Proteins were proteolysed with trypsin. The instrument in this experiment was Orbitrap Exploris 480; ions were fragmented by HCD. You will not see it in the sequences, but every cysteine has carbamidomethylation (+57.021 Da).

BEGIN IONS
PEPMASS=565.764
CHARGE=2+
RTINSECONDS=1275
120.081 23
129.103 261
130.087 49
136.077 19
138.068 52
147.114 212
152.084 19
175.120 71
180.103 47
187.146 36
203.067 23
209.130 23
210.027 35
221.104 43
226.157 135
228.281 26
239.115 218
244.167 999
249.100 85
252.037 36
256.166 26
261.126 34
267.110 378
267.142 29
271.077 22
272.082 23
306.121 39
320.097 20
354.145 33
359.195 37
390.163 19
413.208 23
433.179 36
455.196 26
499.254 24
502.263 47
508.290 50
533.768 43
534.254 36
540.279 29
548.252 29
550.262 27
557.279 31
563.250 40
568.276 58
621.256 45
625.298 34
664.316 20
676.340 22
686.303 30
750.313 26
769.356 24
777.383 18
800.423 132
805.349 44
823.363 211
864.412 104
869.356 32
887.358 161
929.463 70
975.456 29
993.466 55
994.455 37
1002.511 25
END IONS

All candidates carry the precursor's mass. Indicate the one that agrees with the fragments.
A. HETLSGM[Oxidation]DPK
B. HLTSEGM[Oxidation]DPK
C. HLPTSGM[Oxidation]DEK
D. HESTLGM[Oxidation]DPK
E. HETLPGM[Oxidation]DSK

D
Matched fragment ions of the b and y series: 10 for A, 9 for B, 2 for C, 14 for D and 4 for E.

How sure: confident
Peak labels:
y1 147.114
y2 244.167
y3 359.195
y5 563.250
y6 676.340
y7 777.383
y8 864.412
y9 993.466
b2 267.110
b3 354.145
b4 455.196
b5 568.276
b6 625.298
b8 887.358
y1-H2O 129.103
y1-NH3 130.087
y2-H2O 226.157
y5-CH4SO 499.254
y8-CH4SO 800.423
y9-CH4SO 929.463
y9-H2O 975.456
b2-H2O 249.100
b5-H2O 550.262
b8-CH4SO 823.363
b8-H2O 869.356
a2 239.115
a5 540.279
precursor-CH4SO(2+) 533.768
LGM[Oxidation]D internal 433.179